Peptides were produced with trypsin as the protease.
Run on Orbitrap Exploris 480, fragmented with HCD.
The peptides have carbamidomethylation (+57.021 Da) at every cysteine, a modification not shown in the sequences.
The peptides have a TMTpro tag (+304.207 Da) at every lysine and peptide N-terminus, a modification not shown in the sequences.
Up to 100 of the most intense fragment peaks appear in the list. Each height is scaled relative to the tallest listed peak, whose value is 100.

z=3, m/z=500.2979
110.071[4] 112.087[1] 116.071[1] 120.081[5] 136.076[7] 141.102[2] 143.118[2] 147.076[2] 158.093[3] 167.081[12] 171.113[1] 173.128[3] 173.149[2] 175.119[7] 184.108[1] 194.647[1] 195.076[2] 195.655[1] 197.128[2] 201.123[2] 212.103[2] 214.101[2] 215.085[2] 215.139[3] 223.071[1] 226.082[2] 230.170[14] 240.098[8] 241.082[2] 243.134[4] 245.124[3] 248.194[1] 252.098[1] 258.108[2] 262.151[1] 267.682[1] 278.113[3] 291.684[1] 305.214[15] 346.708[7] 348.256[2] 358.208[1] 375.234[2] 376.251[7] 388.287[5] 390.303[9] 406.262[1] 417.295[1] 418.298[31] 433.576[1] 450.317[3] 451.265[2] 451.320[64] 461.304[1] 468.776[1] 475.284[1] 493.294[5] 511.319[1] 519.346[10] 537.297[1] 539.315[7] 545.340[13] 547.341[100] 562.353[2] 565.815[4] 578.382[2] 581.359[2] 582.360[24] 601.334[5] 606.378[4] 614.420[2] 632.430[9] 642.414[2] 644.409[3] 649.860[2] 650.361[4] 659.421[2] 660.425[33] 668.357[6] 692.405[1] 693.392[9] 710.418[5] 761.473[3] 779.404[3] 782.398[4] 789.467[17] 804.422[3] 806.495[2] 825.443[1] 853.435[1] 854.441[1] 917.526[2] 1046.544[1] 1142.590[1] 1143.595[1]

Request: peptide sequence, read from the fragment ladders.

Precursor m/z = 500.2979, charge = 3+, neutral mass = 1497.872 Da.

y series | from C-terminus | start H2O + H+ (19.018):
y1 451.320: +432.302 = K(+304.21)
y2 582.360: +131.040 = M
y3 710.418: +128.058 = Q
From the last y ion to the whole peptide (MH+): 788.46 = a gap, not read here

The b series goes from the N-terminus, and its starting value is a proton (1.007):
b1 418.298: +417.291 = L/I with the terminal +304.21
b2 547.341: +129.043 = E
b3 660.425: +113.084 = L/I
b4 789.467: +129.042 = E
b5 917.526: +128.059 = Q
From the end of the b ladder to the whole peptide (MH+, less water): 563.34 = a gap, perhaps K(+304.21) + M

For the matched peptide, LEIEQMK, the calculated mass is 1497.872 Da. The ladders do not distinguish L from I.

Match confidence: 0.99
Ion assignments:
547.341	b2+
451.320	y1+
660.425	b3+
418.298	b1+
582.360	y2+
789.467	b4+
305.214	tag ion
519.346	a2+
693.392	y3-NH3+
632.430	a3+
390.303	a1+
240.098	internal EQ-H2O
710.418	y3+
243.134	internal EI
761.473	a4+
215.139	internal EI-CO
917.526	b5+
258.108	internal EQ
642.414	b3-H2O+
692.405	y3-H2O+
291.684	y2++
Apparently also in the isolation window: AYENAVGILSR, 3+, precursor 499.62. Ions: y1+ 175.119, y2+ 262.151, y3+ 375.234, b2+ 539.315, y5+ 545.340, y6+ 644.409, b3+ 668.357, b4+ 782.398, b5+ 853.435